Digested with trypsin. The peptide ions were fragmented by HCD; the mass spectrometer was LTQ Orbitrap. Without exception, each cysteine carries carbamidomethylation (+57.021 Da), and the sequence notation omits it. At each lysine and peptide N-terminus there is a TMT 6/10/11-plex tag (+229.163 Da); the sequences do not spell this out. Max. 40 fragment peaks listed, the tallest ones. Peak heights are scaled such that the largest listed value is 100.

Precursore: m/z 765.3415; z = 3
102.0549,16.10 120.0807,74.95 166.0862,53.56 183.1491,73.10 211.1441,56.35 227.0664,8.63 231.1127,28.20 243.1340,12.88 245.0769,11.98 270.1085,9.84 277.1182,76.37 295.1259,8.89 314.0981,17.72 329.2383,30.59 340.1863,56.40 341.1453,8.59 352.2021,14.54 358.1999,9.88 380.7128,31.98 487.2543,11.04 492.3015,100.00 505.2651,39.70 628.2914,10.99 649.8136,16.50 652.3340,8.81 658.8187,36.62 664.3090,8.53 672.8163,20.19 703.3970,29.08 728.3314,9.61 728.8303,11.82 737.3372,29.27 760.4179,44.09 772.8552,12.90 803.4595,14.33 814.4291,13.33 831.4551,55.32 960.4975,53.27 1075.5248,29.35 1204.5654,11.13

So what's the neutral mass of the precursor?
A neutral mass of 2293.003 Da follows from (m/z − 1.00728) × 3.

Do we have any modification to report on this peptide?
Yes, the peptide carries phosphorylation on S10.

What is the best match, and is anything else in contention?
VYPNGAEDES[+79.9663]AEAFPLEF, almost certain, 99%

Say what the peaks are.
- 166.09: y1
- 295.13: y2
- 505.27: y4
- 652.33: y5
- 329.24: b1
- 492.30: b2
- 703.40: b4
- 760.42: b5
- 831.46: b6
- 960.50: b7
- 1075.52: b8
- 1204.57: b9
- 277.12: y2-18
- 487.25: y4-18
- 814.43: b6-17
- 803.46: a6
- 183.15: internal PL-28
- 211.14: internal PL
- 227.07: internal ED-18
- 243.13: internal LE
- 245.08: internal ED
- 340.19: internal PLE
- 102.05: imm. E
- 120.08: imm. F

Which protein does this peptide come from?
Pro-opiomelanocortin (POMC, P01189), residues 159 to 176.

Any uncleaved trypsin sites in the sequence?
No, none.

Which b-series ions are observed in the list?
b1, b2, b4, b5, b6, b7, b8 and b9.